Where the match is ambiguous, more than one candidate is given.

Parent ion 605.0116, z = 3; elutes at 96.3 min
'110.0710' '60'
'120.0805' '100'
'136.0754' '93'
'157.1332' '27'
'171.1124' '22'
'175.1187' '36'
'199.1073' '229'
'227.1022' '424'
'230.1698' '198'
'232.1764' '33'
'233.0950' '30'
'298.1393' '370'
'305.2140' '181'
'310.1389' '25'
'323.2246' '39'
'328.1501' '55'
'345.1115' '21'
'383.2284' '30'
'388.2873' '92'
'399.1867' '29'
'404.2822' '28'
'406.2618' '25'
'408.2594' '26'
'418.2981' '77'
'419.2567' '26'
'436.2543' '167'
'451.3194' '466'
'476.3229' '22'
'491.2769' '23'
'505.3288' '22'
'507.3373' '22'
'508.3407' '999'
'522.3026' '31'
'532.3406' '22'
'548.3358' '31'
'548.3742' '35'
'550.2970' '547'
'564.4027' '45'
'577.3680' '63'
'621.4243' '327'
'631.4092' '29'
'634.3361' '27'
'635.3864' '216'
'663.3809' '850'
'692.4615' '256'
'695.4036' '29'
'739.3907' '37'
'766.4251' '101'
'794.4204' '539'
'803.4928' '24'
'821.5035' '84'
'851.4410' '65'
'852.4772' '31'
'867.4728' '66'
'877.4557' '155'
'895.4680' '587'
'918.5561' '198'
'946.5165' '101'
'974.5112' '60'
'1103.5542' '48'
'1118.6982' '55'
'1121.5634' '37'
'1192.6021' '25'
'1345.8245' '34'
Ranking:
1) [TMTpro]-MNLMTPEALGK[TMTpro] 99%
Modifications: a TMTpro tag on the N-terminus and a TMTpro tag on K11; Bond coverage: 10 of 10; Protein match: Exocyst complex component 8 (Exoc8, Q6PGF7); Protein positions: 569-579; Organism: Mus musculus
Matched peaks:
'110.0710' '60' (unassigned)
'120.0805' '100' (unassigned)
'136.0754' '93' (unassigned)
'157.1332' '27' (unassigned)
'171.1124' '22' (internal LG)
'175.1187' '36' (unassigned)
'199.1073' '229' (internal TP)
'227.1022' '424' (internal PE)
'230.1698' '198' (unassigned)
'232.1764' '33' (unassigned)
'233.0950' '30' (internal MT)
'298.1393' '370' (internal PEA)
'305.2140' '181' (whole tag)
'310.1389' '25' (internal TPE-H2O)
'323.2246' '39' (unassigned)
'328.1501' '55' (internal TPE)
'345.1115' '21' (unassigned)
'383.2284' '30' (unassigned)
'388.2873' '92' (unassigned)
'399.1867' '29' (internal TPEA)
'404.2822' '28' (unassigned)
'406.2618' '25' (unassigned)
'408.2594' '26' (a1)
'418.2981' '77' (unassigned)
'419.2567' '26' (unassigned)
'436.2543' '167' (b1)
'451.3194' '466' (y1)
'476.3229' '22' (unassigned)
'491.2769' '23' (unassigned)
'505.3288' '22' (unassigned)
'507.3373' '22' (unassigned)
'508.3407' '999' (y2)
'522.3026' '31' (a2)
'532.3406' '22' (unassigned)
'548.3358' '31' (unassigned)
'548.3742' '35' (unassigned)
'550.2970' '547' (b2)
'564.4027' '45' (unassigned)
'577.3680' '63' (unassigned)
'621.4243' '327' (y3)
'631.4092' '29' (unassigned)
'634.3361' '27' (unassigned)
'635.3864' '216' (a3)
'663.3809' '850' (b3)
'692.4615' '256' (y4)
'695.4036' '29' (unassigned)
'739.3907' '37' (unassigned)
'766.4251' '101' (a4)
'794.4204' '539' (b4)
'803.4928' '24' (y5-H2O)
'821.5035' '84' (y5)
'851.4410' '65' (unassigned)
'852.4772' '31' (unassigned)
'867.4728' '66' (a5)
'877.4557' '155' (b5-H2O)
'895.4680' '587' (b5)
'918.5561' '198' (y6)
'946.5165' '101' (unassigned)
'974.5112' '60' (b6-H2O)
'1103.5542' '48' (b7-H2O)
'1118.6982' '55' (unassigned)
'1121.5634' '37' (b7)
'1192.6021' '25' (b8)
'1345.8245' '34' (unassigned)

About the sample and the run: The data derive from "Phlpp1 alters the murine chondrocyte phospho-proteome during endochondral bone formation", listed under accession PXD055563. Sample origin: Mus musculus. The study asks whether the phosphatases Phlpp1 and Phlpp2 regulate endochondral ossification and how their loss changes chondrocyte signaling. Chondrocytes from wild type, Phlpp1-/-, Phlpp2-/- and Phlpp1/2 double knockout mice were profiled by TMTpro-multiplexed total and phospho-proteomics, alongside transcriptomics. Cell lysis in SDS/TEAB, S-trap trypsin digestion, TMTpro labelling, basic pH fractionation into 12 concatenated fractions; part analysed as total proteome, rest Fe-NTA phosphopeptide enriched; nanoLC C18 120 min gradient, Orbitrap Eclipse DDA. Sample details: material: chondrocytes; extract: total protein (unenriched); fraction: 04. Protease: trypsin.